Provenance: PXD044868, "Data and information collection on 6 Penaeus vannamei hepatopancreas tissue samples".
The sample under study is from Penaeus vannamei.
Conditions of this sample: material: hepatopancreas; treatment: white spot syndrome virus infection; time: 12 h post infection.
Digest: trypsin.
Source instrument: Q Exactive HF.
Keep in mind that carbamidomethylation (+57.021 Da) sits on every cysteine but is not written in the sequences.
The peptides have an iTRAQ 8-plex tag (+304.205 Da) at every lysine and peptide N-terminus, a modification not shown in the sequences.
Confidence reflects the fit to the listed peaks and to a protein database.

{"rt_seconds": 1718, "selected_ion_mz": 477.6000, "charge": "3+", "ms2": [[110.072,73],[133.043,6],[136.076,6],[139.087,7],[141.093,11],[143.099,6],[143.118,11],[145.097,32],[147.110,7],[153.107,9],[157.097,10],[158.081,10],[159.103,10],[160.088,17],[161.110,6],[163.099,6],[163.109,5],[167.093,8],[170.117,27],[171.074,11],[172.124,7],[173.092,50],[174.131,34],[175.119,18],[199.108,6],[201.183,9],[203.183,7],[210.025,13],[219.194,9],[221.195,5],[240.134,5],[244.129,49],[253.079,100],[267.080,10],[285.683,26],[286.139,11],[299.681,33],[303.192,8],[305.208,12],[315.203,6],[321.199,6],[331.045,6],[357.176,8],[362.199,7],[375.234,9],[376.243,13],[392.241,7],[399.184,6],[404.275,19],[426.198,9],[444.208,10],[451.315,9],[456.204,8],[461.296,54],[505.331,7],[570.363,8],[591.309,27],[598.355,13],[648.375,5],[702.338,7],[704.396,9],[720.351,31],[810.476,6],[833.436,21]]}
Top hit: VGHLESEVTR
Estimated confidence: 0.99
Could also be: nothing close
Molecular formula: C54[13C]7H103N18[15N]O20; Monoisotopic mass: 1429.7832 Da; Precursor error: -3.5 ppm; Share of listed intensity explained: 36%; Backbone bonds with an ion: 7 of 9; From protein: Putative von Willebrand factor A domain-containing protein 7 (C7M84_010982, A0A3R7NYX3); Protein positions: 580-589; Protein's organism: Penaeus vannamei; Measured neutral mass: 1429.778 Da; Peptide ends: one end was not made by the enzyme
Assignments: 175.119 -> y1, 375.234 -> y3, 591.309 -> y5, 720.351 -> y6, 833.436 -> y7, 404.275 -> b1, 461.296 -> b2, 598.355 -> b3, 299.681 -> b3(2+), 244.129 -> y4-NH3(2+), 702.338 -> y6-H2O, 570.363 -> a3, 110.072 -> imm(H)